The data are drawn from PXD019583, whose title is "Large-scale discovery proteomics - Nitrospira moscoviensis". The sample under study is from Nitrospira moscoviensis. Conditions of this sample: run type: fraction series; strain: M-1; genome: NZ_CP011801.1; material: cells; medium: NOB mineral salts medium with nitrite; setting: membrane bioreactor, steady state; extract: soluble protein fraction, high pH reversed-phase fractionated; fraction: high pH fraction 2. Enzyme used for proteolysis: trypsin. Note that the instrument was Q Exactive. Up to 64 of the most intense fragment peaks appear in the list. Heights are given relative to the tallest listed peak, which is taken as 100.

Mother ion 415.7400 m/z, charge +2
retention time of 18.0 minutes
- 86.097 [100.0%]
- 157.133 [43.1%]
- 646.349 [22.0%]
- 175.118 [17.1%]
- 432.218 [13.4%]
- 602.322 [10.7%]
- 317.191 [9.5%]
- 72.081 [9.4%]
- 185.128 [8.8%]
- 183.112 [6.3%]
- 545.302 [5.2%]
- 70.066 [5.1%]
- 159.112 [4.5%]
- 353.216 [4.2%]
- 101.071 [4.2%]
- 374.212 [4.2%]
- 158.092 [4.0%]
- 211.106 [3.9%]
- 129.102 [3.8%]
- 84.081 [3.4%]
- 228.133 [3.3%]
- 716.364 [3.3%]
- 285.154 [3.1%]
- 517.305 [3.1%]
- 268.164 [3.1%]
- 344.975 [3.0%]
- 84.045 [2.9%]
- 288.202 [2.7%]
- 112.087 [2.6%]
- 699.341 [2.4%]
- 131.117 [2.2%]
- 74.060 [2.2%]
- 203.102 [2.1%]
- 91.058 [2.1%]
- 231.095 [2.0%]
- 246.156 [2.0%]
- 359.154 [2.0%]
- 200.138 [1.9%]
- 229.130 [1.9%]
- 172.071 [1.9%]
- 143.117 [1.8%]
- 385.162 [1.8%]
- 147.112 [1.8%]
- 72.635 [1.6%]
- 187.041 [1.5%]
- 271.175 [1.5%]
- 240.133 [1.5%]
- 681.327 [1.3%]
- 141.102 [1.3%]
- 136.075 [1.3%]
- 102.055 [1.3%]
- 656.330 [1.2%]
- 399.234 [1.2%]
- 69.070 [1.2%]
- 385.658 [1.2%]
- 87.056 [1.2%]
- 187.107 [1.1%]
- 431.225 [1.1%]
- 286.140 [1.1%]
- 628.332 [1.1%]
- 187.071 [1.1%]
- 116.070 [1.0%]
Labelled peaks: y1 = 175.118; y2 = 288.202; y4 = 545.302; y5 = 646.349; b2 = 185.128; y1-NH3 = 158.092; y2-NH3 = 271.175; y3-NH3 = 399.234; y5-H2O = 628.332; b3-H2O = 268.164; a2 = 157.133; int. TE-CO = 203.102; int. TE = 231.095; int. TEQ = 359.154; imm T = 74.060; imm E-H2O = 84.045; imm L/I = 86.097; imm Q = 101.071; imm E = 102.055; imm R-NH3 = 112.087
Best candidate: AITEQIR (0.60) / something else (0.40)
Likely co-fragmented peptide: LNGIDAAR [z=2] - b2 = 228.133; y2 = 246.156; b3 = 285.154; y3 = 317.191; y4 = 432.218; y6 = 602.322; y7 = 716.364